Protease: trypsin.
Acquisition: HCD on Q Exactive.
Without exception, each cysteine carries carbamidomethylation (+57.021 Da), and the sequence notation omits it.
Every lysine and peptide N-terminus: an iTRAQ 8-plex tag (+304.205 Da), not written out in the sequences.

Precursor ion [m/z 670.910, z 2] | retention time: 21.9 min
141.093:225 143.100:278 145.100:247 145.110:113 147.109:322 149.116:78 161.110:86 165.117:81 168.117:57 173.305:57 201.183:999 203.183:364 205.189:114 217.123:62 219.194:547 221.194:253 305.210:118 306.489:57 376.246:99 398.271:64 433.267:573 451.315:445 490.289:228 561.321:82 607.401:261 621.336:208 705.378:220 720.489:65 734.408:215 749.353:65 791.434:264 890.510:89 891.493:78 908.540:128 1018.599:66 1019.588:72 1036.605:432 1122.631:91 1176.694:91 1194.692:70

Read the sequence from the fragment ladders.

The precursor at m/z 670.910 with charge 2+ has a neutral mass of 1339.805 Da.

Reading the y ions from the C-terminus, with water plus a proton (19.018) as the start:
y1 451.315: +432.297 = K(+304.21)
y 607.401: +156.086 = a gap that may be R, or G + V (this step gives no order)
y 720.489: +113.088 = L/I
y 908.540: +188.051 = a gap that may be G + M (this step gives no order)
What remains between the final y ion and the whole peptide (MH+)? 432.27 = Q with the terminal +304.21

The b-ion series, read from the N-terminus, with a start of 1.007 (one proton):
b1 433.267: +432.260 = Q with the terminal +304.21
b2 490.289: +57.022 = G
b3 621.336: +131.047 = M
b4 734.408: +113.072 = L/I
b5 791.434: +57.026 = G
b6 890.510: +99.076 = V
Difference between MH+ less water and the last b ion: 432.29 = K(+304.21)

The peptide in the match is QGMLGVK, at 1339.811 Da by calculation. The ladders do not distinguish L from I.

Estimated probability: 0.99
Peak labels: 433.27 b1+, 451.32 y1+, 791.43 b5+, 607.40 y3+, 490.29 b2+, 734.41 b4+, 621.34 b3+, 908.54 y6+, 305.21 cleaved tag, 890.51 b6+, 720.49 y4+